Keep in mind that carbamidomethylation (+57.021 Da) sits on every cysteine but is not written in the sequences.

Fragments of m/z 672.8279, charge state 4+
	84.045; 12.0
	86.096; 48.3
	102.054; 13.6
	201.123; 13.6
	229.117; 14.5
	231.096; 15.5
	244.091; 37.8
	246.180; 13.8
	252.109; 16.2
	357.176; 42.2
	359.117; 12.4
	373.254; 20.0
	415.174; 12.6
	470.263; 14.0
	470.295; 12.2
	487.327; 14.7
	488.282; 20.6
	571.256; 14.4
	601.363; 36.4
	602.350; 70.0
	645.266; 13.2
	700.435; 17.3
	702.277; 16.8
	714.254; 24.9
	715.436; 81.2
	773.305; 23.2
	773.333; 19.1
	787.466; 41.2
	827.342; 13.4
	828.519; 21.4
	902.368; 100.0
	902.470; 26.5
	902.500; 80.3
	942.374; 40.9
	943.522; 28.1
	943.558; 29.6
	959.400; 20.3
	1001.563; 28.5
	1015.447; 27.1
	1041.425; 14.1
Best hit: QEDKDDLDVTELTNEDLLDQLVK (confidence 90%)
Modified residues: none | Molecular formula: C113H186N28O47 | Explained intensity: 46% | Backbone bonds with an ion: 7 of 22 | Protein's organism: Homo sapiens | Precursor neutral mass: 2687.282 Da | Order not fixed by the main ion series: Q1-D8, V9-E15, Q20-L21, V22-K23
Interpreted peaks:
y2 246.180
y4 487.327
y5 602.350
y6 715.436
y7 828.519
y8 943.558
b8 959.400
y4-NH3 470.295
b6-NH3 714.254
b7-NH3 827.342
b8-NH3 942.374
b9-NH3 1041.425
b10-H2O++ 571.256
internal LDQ 357.176
internal NED 359.117
internal LLDQ 470.263
immonium E-H2O 84.045
immonium L/I 86.096
immonium E 102.054

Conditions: The sample is from Homo sapiens. Tryptic peptides from 4 µg cell lysate, injected onto 2 m monolithic silica C18 capillary column (100 µm i.d.), 8 h gradient at 500 nL/min, TripleTOF 5600. Sample details: material: induced pluripotent stem cells; strain: 32R1-P32. Digest: trypsin. The experiment used TripleTOF 5600 as its mass spectrometer.